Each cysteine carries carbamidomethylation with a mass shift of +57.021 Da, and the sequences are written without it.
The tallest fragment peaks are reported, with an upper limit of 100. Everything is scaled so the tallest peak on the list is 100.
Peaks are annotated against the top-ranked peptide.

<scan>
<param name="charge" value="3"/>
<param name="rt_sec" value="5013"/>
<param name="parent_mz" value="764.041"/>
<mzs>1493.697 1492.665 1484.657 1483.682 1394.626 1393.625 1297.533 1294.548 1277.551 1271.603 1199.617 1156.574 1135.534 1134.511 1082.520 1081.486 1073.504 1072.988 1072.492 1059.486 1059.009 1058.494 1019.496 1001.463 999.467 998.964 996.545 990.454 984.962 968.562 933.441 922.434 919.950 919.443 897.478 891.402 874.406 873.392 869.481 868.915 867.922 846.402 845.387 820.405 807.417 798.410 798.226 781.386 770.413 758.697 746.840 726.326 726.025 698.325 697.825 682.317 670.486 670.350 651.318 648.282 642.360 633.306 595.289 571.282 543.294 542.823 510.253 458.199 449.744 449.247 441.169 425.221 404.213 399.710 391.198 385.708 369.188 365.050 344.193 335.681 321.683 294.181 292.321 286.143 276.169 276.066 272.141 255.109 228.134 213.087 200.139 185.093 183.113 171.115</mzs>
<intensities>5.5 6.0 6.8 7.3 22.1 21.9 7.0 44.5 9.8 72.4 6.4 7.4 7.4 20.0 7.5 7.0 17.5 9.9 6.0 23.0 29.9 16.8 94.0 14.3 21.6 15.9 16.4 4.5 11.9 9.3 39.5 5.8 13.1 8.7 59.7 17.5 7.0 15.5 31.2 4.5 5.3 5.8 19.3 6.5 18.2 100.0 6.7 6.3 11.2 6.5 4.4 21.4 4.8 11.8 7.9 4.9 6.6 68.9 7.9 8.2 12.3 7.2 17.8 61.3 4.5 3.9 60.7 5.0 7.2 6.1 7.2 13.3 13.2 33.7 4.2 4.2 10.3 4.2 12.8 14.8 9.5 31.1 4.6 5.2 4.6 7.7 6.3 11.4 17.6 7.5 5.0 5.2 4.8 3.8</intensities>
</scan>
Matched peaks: y2+ +FK = 294.18 | y3+ +M = 425.22 | y5+ +PE = 651.32 | y6+ +R = 807.42 | y6++ = 404.21 | y7+ +D = 922.43 | y8+ +P = 1019.50 | y8++ = 510.25 | y9+ +D = 1134.51 | y10+ +C = 1294.55 | y11+ +V = 1393.63 | y12++ +V = 746.84 | b4+ = 458.20 | b5+ +L = 571.28 | b5++ = 286.14 | b6+ +V = 670.35 | b6++ = 335.68 | b7+ +Q = 798.41 | b7++ = 399.71 | b8+ +V = 897.48 | b8++ = 449.25 | b9+ +V = 996.55 | b10+ +C = 1156.57 | b11+ +D = 1271.60 | b13+ +PD = 1483.68 | b14++ +R = 820.41 | b15++ +P = 868.92 | b16++ +E = 933.44 | b17++ +M = 998.96 | b18++ +F = 1072.49 | y2-H2O+ = 276.17 | y5-H2O+ = 633.31 | y17-NH3++ = 1001.46 | b2-NH3+ = 255.11 | b4-NH3+ = 441.17 | b7-NH3+ = 781.39 | b7-NH3++ = 391.20 | b17-NH3++ = 990.45 | a6+ = 642.36 | a7+ = 770.41 | a8+ = 869.48 | internal DP-CO = 185.09 | internal VQ-CO = 200.14 | internal DP = 213.09 | internal VQ = 228.13 | internal CD = 276.07 | internal PDR = 369.19 | internal PDRPEM = 726.33 | b17++ isotope = 999.47 | b18++ isotope = 1072.99 | y11+ isotope = 1394.63
Proposed peptide: DREGLVQVVCDPDRPEMFK
P(correct): 0.90
Other contenders: nothing close
Calculated monoisotopic mass: 2289.0882 Da; Explained intensity: 73%; Cleavages seen: 15 of 18; Protein match: Aspartate--tRNA(Asp/Asn) ligase (aspS, Q1LRG2); Location: 43-61; Species: Cupriavidus metallidurans; Neutral mass: 2289.101 Da

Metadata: Species of origin: Cupriavidus metallidurans CH34. Cupriavidus metallidurans CH34 and its plasmid-free derivative AE104 were challenged with a toxic metal mix or starved of metals with EDTA and compared with untreated controls. Label-free bottom-up proteomics measured the proteome changes after 3 hours (1.5 cell duplications), in soluble and membrane fractions. Recorded for this sample: medium: Tris-buffered mineral salt medium with sodium gluconate. Enzyme used for proteolysis: trypsin. Data were collected with HCD fragmentation on Orbitrap Exploris 480.